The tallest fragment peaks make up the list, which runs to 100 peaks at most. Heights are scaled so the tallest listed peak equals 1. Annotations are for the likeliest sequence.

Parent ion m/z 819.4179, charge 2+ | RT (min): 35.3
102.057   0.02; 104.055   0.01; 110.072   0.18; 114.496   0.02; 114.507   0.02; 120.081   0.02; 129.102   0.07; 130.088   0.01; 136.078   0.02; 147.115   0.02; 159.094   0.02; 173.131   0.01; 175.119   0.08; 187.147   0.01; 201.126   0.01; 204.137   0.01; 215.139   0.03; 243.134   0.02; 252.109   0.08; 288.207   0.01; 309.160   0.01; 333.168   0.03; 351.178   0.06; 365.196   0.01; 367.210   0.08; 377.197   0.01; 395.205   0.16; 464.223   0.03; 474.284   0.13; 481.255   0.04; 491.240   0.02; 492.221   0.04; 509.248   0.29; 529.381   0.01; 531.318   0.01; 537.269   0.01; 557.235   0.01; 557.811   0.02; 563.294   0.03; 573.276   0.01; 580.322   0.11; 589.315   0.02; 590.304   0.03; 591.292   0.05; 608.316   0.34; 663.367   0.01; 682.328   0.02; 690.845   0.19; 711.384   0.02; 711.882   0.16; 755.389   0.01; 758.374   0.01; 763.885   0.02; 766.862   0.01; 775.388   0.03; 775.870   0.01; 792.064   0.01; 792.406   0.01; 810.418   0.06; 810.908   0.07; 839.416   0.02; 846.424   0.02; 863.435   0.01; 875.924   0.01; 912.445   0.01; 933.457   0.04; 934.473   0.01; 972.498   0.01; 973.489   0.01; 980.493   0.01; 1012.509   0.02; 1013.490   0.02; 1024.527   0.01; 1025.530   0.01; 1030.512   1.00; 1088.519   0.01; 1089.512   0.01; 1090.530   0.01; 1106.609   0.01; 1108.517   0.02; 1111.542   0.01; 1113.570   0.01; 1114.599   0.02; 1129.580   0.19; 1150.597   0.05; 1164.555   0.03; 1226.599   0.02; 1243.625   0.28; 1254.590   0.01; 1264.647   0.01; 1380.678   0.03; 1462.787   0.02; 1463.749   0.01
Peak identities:
y8 1030.51
b6 608.32
b5 509.25
y10 1243.63
y11^2 690.85
y9 1129.58
Imm-H 110.07
b4 395.21
y3 474.28
a6 580.32
int(HN) 252.11
a4 367.21
y1 175.12
prec-NH3^2 810.91
int(HNV) 351.18
prec-H2O^2 810.42
b6-NH3 591.29
b5-NH3 492.22
a5 481.26
y7 933.46
b6-H2O 590.30
y11 1380.68
b11 1164.56
y5 775.39
y11-NH3^2 682.33
y6 846.42
y8-NH3 1013.49
y10-NH3 1226.60
y4 589.32
y8-H2O 1012.51
b5-H2O 491.24
Imm-W 159.09
b4-H2O 377.20
int(IHN) 365.20
b9 863.44
y2 288.21
int(PSAWD) 557.24
b8 792.41
Peptide call: SGIHNVPSAWDWLR
Probability correct: 0.99
PTMs: none
Precursor mass error: +6.2 ppm
Matched intensity: 78%
Bond coverage: 11 of 13
Organism: Methanococcus maripaludis
Neutral mass: 1636.821 Da
Specificity: one end was not made by the enzyme

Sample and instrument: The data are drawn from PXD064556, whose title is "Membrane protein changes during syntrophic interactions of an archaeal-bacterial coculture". Species listed for the study: Nitratidesulfovibrio vulgaris str. Hildenborough and Methanococcus maripaludis S2. Conditions of this sample: treatment: monoculture; material: whole cells; medium: CCMA medium, anaerobic, 37 °C; time: stationary phase. enzyme=trypsin. Acquired on Orbitrap Exploris 480 with HCD.